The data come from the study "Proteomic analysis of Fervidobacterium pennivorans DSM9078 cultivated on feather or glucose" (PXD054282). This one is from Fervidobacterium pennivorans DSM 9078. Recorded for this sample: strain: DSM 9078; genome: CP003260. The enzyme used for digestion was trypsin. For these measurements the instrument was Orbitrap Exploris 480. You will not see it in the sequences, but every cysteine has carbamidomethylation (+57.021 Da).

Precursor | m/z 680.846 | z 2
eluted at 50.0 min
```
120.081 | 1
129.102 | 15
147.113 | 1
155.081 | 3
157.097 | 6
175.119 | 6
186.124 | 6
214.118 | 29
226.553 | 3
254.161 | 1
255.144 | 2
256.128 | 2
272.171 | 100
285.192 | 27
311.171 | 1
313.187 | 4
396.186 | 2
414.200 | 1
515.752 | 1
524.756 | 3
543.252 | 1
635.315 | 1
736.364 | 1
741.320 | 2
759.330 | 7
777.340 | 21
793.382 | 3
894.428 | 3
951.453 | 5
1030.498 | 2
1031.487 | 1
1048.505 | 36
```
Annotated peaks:
| m/z | ion |
|---|---|
| 120.081 | Imm-F |
| 129.102 | a2 |
| 155.081 | int PG |
| 157.097 | b2 |
| 175.119 | y1 |
| 186.124 | a3 |
| 214.118 | b3 |
| 254.161 | y2-H2O |
| 255.144 | y2-NH3 |
| 256.128 | int PGT |
| 272.171 | y2 |
| 285.192 | a4 |
| 311.171 | int GGVP |
| 313.187 | b4 |
| 414.200 | int PGTGT |
| 515.752 | y10-H2O(2+) |
| 524.756 | y10(2+) |
| 635.315 | y5 |
| 736.364 | y6 |
| 793.382 | y7 |
| 894.428 | y8 |
| 951.453 | y9 |
| 1030.498 | y10-H2O |
| 1031.487 | y10-NH3 |
| 1048.505 | y10 |
Likeliest peptide: VGGVPGTGTFTN[Deamidated]PR
Certainty: high
Runners-up: none in contention
Modified residues: deamidation on N12 | Formula: C59H93N17O20 | Calculated monoisotopic mass: 1359.6783 Da | Intensity explained: 88% | Bond coverage: 10 of 13 | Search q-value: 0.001 | From protein: Uncharacterized protein (Ferpe_1343, H9UD27) | Taxon: Fervidobacterium pennivorans | Observed mass: 1359.677 Da